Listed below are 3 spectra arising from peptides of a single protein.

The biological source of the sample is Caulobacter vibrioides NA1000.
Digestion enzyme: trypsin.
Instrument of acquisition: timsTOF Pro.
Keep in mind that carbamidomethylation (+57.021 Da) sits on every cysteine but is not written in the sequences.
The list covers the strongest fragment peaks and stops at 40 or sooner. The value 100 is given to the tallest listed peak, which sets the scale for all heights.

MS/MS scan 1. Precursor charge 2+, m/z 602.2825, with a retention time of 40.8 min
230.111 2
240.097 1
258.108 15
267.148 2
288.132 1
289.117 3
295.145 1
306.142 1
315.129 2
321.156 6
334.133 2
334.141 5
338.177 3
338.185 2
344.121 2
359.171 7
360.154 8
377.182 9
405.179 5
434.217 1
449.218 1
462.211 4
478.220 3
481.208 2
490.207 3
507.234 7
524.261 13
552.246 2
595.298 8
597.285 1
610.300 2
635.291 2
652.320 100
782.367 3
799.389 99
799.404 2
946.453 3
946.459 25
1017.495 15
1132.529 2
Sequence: ADAFFGAWYR
P(correct): 99%
Ions assigned: 230.111 a3, 240.097 b3-H2O, 258.108 b3, 267.148 internal FF-CO, 295.145 internal FF, 321.156 y2-NH3, 334.141 internal DAF, 338.185 y2, 377.182 a4, 405.179 b4, 462.211 internal FGAW, 481.208 internal DAFF, 507.234 y3-NH3, 524.261 y3, 552.246 b5, 595.298 y4, 635.291 y5-NH3, 652.320 y5, 782.367 y6-NH3, 799.389 y6, 946.459 y7, 1017.495 y8, 1132.529 y9

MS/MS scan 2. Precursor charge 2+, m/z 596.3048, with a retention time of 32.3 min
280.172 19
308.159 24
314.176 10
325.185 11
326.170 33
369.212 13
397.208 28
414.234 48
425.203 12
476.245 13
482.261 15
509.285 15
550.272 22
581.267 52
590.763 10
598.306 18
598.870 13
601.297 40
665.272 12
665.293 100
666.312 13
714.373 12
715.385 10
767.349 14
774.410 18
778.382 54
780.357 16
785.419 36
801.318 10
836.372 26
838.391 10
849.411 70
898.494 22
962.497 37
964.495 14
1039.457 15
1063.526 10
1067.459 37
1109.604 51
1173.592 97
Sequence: QTLALDDM(+15.99)LR
P(correct): 99%
Ions assigned: 325.185 b3-H2O, 326.170 b3-NH3, 397.208 b4-NH3, 414.234 b4, 425.203 y7²⁺, 550.272 y4, 601.297 y5-CH4SO, 665.293 y5, 714.373 y6-CH4SO, 778.382 y6, 785.419 y7-CH4SO, 849.411 y7, 898.494 y8-CH4SO, 962.497 y8, 1063.526 y9

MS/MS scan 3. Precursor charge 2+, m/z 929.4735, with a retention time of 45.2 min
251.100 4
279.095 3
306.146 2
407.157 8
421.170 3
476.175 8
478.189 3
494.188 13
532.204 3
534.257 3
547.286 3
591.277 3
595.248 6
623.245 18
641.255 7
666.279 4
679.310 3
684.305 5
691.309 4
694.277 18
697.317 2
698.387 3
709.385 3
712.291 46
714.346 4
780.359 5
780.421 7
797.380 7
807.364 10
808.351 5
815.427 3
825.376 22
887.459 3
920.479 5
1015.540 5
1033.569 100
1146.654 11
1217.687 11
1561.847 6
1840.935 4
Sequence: DYQSFAIPGVASTFNLK
P(correct): 99%
Ions assigned: 251.100 a2, 279.095 b2, 306.146 internal SFA, 407.157 b3, 476.175 b4-H2O, 494.188 b4, 623.245 b5-H2O, 641.255 b5, 694.277 b6-H2O, 709.385 y6, 712.291 b6, 780.421 y7, 797.380 a7, 807.364 b7-H2O, 808.351 b7-NH3, 825.376 b7, 1033.569 y10, 1146.654 y11, 1217.687 y12, 1561.847 y15-H2O

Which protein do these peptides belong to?
TonB dependent receptor (CCNA_03615, A0A0H3CDK2).

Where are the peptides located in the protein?
QTLALDDMLR (78-87), ADAFFGAWYR (351-360), DYQSFAIPGVASTFNLK (418-434).

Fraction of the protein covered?
5% of the sequence (37 out of 686 residues).